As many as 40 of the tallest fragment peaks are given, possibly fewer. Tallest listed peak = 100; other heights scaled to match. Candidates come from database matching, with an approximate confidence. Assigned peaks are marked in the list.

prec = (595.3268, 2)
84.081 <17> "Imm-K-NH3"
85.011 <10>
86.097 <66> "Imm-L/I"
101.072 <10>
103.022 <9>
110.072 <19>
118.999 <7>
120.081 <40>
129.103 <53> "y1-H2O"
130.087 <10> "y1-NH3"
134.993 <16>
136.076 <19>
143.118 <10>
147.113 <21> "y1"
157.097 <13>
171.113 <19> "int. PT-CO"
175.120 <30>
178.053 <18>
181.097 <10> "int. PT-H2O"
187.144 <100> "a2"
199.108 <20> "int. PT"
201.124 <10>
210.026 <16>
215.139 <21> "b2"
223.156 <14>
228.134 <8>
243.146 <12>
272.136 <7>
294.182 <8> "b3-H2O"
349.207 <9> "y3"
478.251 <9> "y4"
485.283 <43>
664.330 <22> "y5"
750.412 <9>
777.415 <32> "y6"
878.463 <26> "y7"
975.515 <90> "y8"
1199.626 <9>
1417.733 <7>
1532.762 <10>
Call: TIPTLWETTK
Estimated confidence: near certain
Chemical formula: C55H88N12O17
Precursor error: +0.0 ppm
Protein match: Probable mannosyltransferase KTR3 (KTR3, P38130)
Residues: 249-258
Species: Saccharomyces cerevisiae

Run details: Species in the dataset: Chlamydomonas reinhardtii and Saccharomyces cerevisiae. Sample conditions: material: cell lysate; medium: full medium with 2% glucose; extract: GFP-Trap co-immunoprecipitation, on-bead tryptic digest. The peptides result from digestion with trypsin. Run on Q Exactive HF. Fragment m/z values are singly charged equivalents where a charge could be assigned, and as recorded otherwise.